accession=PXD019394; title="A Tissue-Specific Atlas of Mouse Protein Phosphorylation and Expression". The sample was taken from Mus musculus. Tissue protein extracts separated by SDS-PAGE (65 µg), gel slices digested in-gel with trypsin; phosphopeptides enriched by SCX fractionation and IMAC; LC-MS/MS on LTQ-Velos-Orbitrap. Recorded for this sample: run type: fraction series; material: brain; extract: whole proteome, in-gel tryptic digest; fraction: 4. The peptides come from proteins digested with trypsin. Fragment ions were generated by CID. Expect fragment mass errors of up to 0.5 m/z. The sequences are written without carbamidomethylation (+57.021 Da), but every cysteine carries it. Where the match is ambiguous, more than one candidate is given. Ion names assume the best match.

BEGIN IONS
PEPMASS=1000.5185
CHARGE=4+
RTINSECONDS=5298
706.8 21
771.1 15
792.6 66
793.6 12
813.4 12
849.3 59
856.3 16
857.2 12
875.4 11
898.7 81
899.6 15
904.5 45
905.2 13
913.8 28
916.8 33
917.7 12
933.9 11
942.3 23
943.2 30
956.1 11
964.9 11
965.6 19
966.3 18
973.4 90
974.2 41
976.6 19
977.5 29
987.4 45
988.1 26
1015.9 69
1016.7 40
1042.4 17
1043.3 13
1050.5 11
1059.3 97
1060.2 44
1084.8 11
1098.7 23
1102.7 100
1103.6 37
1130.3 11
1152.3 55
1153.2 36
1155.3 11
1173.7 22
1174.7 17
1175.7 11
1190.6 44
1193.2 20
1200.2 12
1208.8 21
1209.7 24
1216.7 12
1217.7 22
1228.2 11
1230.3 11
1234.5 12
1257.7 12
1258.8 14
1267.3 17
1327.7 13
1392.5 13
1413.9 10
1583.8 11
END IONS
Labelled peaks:
| m/z | ion |
|---|---|
| 771.1 | y15^2+ |
| 913.8 | y18^2+ |
| 943.2 | y28^3+ |
| 976.6 | b19-18^2+ |
| 987.4 | y19^2+ |
| 1015.9 | y20^2+ or y30^3+ |
| 1059.3 | y21^2+ |
| 1102.7 | y22^2+ or b10 |
| 1152.3 | y23^2+ |
| 1173.7 | b11 |
| 1174.7 | b11 isotope |
| 1190.6 | y35^3+ |
| 1208.8 | y24^2+ |
| 1217.7 | y12 |
| 1230.3 | b24^2+ |
| 1413.9 | y28^2+ |
| 1583.8 | b15 |
Suggested sequence: TVVMPIANEFAPDVVLVSSGFDAVEGHPTPLGGYNLSAK (0.90)
PTMs: none
Molecular formula: C181H280N44O56S
Precursor error: +7.8 ppm
Bond coverage: 9 of 38
Protein match: Histone deacetylase 4 (Hdac4, Q6NZM9)
Position in protein: 905-943
Measured neutral mass: 3998.045 Da
Order not fixed by the main ion series: T1-M4, P5-A11, P12-V15, V17-S18, S19-G20, D22-V24, E25-H27, P28-K39